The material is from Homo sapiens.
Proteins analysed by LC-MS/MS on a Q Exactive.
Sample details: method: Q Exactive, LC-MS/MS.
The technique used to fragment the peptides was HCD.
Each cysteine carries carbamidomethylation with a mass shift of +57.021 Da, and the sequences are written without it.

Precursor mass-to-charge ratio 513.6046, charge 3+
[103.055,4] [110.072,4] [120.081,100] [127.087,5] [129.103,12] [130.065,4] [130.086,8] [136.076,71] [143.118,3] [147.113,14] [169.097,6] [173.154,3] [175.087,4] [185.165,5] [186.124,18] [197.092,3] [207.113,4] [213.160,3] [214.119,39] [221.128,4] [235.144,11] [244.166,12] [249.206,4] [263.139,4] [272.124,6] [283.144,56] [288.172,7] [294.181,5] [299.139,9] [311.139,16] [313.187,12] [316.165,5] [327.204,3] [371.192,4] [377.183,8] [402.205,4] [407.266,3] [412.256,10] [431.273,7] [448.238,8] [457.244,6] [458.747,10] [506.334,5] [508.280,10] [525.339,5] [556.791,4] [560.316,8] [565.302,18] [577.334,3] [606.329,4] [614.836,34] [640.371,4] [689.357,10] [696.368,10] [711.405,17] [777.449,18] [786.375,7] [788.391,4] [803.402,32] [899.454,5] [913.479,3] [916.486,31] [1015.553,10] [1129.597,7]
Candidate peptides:
* FYVNVLNEEQRK, 99%
Modified residues: none
Mass error: +2.0 ppm
Cleavages seen: 10 of 11
Organism: Homo sapiens
Stretches of unproven order: Q10-R11
Peak assignments:
120.081: Imm-F
129.103: y(1)-H2O
130.086: y(1)-NH3
136.076: Imm-Y
147.113: y(1)
185.165: internal-VL-CO
186.124: internal-VN-CO
213.160: internal-VL
214.119: internal-VN
235.144: internal-YV-CO
263.139: internal-YV
283.144: a(2)
311.139: b(2)
313.187: internal-VNV
327.204: internal-NVL
377.183: internal-YVN
402.205: y(6)++
431.273: y(3)
458.747: y(7)++
508.280: y(8)++
556.791: y(9)-NH3++
560.316: y(4)
565.302: y(9)++
606.329: y(10)-NH3++
614.836: y(10)++
689.357: y(5)
696.368: y(11)++
786.375: y(6)-NH3
803.402: y(6)
899.454: y(7)-NH3
916.486: y(7)
1015.553: y(8)
1129.597: y(9)